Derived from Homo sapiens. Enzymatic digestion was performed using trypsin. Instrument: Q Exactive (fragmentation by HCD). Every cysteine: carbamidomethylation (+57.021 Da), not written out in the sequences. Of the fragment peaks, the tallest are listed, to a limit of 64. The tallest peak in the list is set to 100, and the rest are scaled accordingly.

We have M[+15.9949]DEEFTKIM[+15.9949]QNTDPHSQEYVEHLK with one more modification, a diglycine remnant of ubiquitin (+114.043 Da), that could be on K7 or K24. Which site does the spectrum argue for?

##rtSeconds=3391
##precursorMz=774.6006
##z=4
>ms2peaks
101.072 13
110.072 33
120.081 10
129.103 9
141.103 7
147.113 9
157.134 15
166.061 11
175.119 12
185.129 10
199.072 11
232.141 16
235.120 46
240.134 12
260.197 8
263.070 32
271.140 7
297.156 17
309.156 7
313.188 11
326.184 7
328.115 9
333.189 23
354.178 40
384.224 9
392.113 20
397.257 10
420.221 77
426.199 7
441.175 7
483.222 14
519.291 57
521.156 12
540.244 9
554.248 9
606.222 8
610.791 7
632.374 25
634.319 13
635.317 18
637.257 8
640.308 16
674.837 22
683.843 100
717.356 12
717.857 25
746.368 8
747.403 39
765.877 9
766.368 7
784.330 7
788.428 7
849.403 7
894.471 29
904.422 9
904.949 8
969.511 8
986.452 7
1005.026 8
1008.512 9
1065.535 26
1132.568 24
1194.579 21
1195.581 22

The modification must be on K7, not on K24, to fit y10++ at 635.317, y11++ at 683.843 and y9 at 1132.568. Modified at K7: M[+15.9949]DEEFTK[+114.0429]IM[+15.9949]QNTDPHSQEYVEHLK.

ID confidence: 99%
Peak annotations:
| m/z | ion |
|---|---|
| 101.072 | imm(Q) |
| 110.072 | imm(H) |
| 120.081 | imm(F) |
| 129.103 | y1-H2O |
| 147.113 | y1 |
| 199.072 | b2-CH4SO |
| 260.197 | y2 |
| 263.070 | b2 |
| 313.188 | y5++ |
| 328.115 | b3-CH4SO |
| 392.113 | b3 |
| 397.257 | y3 |
| 521.156 | b4 |
| 635.317 | y10++ |
| 674.837 | y11-H2O++ |
| 683.843 | y11++ |
| 788.428 | y6 |
| 904.422 | y15-NH3++ |
| 986.452 | y16++ |
| 1132.568 | y9 |